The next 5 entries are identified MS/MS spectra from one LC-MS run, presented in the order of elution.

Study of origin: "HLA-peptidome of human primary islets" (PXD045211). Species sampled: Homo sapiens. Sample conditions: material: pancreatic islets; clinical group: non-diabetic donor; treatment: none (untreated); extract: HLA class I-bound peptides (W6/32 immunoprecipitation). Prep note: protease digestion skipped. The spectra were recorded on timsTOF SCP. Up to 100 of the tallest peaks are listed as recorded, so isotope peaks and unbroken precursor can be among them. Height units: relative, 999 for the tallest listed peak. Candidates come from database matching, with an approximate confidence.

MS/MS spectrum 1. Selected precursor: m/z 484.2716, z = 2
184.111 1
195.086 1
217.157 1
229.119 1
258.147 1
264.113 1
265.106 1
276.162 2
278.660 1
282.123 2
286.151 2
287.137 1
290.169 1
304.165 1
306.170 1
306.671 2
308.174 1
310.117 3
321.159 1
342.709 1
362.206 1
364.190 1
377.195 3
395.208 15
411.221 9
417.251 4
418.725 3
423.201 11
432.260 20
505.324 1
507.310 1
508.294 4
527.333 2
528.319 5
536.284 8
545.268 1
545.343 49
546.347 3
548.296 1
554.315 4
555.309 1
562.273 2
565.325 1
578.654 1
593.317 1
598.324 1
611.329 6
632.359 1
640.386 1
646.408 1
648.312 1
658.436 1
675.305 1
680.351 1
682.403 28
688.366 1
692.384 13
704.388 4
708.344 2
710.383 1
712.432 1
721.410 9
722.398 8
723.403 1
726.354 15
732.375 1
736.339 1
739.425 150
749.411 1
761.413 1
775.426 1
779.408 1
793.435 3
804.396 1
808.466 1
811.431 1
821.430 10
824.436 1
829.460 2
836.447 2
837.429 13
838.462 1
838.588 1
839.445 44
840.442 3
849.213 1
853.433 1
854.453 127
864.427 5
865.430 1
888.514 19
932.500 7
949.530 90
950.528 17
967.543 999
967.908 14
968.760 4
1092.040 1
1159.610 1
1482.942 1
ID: LDGHLREK (99%)
Formula: C41H70N14O13
Monoisotopic mass: 966.5247 Da
Source protein: Desmoplakin (DSP, P15924)
Marked peaks: b2 (229.119), a3 (258.147), int(GHL) (308.174), int(DGH) (310.117), a4 (395.208), b7^2+ (411.221), y7-H2O^2+ (418.725), b4 (423.201), y3 (432.260), a5 (508.294), y4-H2O (527.333), y4-NH3 (528.319), b5 (536.284), y4 (545.343), y4 iso1 (546.347), y5 (682.403), b6 (692.384), y6-H2O (721.410), y6-NH3 (722.398), y6-NH3 iso1 (723.403), y6 (739.425), a7 (793.435), b7 (821.430), y7-H2O (836.447), y7-NH3 (837.429), y7 (854.453), parent (967.543)

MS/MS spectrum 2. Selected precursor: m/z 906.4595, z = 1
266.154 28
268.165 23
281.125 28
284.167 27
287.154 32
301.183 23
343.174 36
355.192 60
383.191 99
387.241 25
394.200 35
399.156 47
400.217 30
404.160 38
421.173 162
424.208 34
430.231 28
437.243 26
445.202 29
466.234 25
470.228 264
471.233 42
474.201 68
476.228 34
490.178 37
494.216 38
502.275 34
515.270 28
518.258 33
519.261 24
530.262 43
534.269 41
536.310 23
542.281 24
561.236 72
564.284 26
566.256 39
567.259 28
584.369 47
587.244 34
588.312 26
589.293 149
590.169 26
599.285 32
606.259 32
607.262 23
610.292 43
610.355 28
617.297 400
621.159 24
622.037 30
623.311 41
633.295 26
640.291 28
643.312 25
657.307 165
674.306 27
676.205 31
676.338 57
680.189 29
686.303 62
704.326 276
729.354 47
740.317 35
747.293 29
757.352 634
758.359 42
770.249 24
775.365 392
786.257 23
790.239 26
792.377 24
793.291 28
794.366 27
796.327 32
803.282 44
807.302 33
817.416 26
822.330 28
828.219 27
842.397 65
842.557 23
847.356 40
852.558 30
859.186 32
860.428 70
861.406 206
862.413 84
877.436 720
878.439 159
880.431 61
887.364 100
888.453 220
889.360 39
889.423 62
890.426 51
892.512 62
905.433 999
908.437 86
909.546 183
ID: SPVADFSAI (99%)
Formula: C41H63N9O14
Monoisotopic mass: 905.4494 Da
Source protein: Epidermal growth factor receptor substrate 15 (EPS15, P42566)
Marked peaks: int(PVA) (268.165), b3 (284.167), b4 (355.192), int(PVAD) (383.191), int(ADFS) (421.173), y4 (437.243), b5 (470.228), b5 iso1 (471.233), int(PVADF) (530.262), y5-H2O (534.269), a6 (589.293), b6-H2O (599.285), b6 (617.297), y6 (623.311), a7 (676.338), b7-H2O (686.303), b7 (704.326), b8-H2O (757.352), b8-H2O iso1 (758.359), b8 (775.365), parent-H2O (888.453), parent-NH3 (889.423), parent-NH3 iso1 (890.426)

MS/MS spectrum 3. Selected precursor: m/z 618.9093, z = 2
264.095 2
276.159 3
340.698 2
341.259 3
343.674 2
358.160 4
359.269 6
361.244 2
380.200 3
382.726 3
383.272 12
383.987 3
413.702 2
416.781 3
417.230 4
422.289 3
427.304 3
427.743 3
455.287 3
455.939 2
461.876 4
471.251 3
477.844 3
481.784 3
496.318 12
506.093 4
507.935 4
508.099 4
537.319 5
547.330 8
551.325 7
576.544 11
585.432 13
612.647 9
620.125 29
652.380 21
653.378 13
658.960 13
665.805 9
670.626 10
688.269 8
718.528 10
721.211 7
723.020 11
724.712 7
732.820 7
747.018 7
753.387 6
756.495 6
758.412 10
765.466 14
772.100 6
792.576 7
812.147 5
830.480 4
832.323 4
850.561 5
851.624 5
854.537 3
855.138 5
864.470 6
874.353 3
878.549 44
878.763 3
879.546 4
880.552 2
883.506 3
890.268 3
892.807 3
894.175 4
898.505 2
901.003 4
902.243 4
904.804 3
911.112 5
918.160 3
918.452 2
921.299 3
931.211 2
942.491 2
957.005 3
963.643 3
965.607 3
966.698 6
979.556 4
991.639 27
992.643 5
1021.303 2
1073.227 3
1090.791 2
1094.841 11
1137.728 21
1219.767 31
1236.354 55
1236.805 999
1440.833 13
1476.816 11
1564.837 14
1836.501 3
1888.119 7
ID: RLLPGDIILKV (90%)
Formula: C58H105N15O14
Monoisotopic mass: 1235.7965 Da
Source protein: E3 ubiquitin-protein ligase LNX (LNX1, Q8TBB1)
Marked peaks: y3-H2O (341.259), y3 (359.269), b3 (383.272), b9^2+ (496.318), y5 (585.432), b6 (652.380), b6 iso1 (653.378), b7 (765.466), a8 (850.561), y8 (854.537), b8 (878.549), b8 iso1 (879.546), b8 iso2 (880.552), a9 (963.643), b9 (991.639), b9 iso1 (992.643), parent (1236.805)

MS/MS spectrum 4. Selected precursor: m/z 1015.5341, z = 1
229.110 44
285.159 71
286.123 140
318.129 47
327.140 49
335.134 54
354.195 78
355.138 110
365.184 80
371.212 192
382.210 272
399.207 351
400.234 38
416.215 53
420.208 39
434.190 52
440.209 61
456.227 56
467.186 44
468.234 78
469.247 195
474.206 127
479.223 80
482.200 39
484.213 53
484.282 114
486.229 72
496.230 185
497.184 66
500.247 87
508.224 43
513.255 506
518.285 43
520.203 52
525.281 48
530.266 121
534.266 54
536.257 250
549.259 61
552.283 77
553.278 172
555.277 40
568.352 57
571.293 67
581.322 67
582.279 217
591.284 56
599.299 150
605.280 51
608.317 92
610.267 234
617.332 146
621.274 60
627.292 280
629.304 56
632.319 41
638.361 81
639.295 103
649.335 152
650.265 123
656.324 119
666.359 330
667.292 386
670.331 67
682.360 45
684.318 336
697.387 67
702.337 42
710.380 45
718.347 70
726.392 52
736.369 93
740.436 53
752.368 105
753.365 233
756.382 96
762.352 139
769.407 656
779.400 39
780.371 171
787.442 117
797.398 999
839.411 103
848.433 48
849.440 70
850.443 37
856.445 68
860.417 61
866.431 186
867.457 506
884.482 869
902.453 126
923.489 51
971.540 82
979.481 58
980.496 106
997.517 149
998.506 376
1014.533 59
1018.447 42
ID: MPGINNGLSL (99%)
Formula: C43H74N12O14S
Monoisotopic mass: 1014.5168 Da
Source protein: Epithelial sodium channel subunit alpha (SCNN1A, P37088)
Marked peaks: int(GIN) (285.159), b3 (286.123), a4 (371.212), int(PGIN) (382.210), b4 (399.207), b5-NH3 (496.230), b5 (513.255), int(PGINNG) (553.278), a6 (599.299), b6-NH3 (610.267), y6 (617.332), b6 (627.292), a7 (656.324), b7-NH3 (667.292), b7 (684.318), y8-H2O (769.407), b8-H2O (779.400), b8-NH3 (780.371), y8 (787.442), b8 (797.398), b9-H2O (866.431), y9-NH3 (867.457), y9 (884.482), parent-H2O (997.517), parent-NH3 (998.506)

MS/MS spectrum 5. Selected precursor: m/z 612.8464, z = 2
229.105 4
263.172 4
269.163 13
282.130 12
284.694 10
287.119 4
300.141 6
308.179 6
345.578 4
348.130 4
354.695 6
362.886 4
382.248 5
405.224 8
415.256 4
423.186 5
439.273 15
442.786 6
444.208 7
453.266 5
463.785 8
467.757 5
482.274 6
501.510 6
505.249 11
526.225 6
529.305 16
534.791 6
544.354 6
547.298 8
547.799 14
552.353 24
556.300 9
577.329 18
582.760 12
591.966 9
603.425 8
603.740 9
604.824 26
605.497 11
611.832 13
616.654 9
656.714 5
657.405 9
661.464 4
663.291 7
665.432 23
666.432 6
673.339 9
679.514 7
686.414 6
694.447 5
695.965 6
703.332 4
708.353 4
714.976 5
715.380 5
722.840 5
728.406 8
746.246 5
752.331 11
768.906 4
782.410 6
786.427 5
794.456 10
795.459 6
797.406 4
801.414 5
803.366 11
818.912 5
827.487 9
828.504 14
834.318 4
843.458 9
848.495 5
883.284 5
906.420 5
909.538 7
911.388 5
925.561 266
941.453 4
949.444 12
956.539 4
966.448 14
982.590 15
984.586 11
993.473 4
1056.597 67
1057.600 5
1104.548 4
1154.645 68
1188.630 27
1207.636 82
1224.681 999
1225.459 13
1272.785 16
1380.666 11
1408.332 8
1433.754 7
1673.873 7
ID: APMPYLIGIHL (99%)
Formula: C59H93N13O13S
Monoisotopic mass: 1223.6737 Da
Source protein: DENN domain-containing protein 1A (DENND1A, Q8TEH3)
Marked peaks: y2 (269.163), b3-H2O (282.130), b3 (300.141), int(GIH) (308.179), y3 (382.248), y4 (439.273), int(MPYL) (505.249), b10^2+ (547.298), y5 (552.353), y10^2+ (577.329), int(PYLIGI) (657.405), y6 (665.432), y6 iso1 (666.432), b6 (673.339), int(PMPYLI) (715.380), b7 (786.427), y7 (828.504), b8 (843.458), y8 (925.561), b9 (956.539), y9 (1056.597), y9 iso1 (1057.600), parent (1224.681)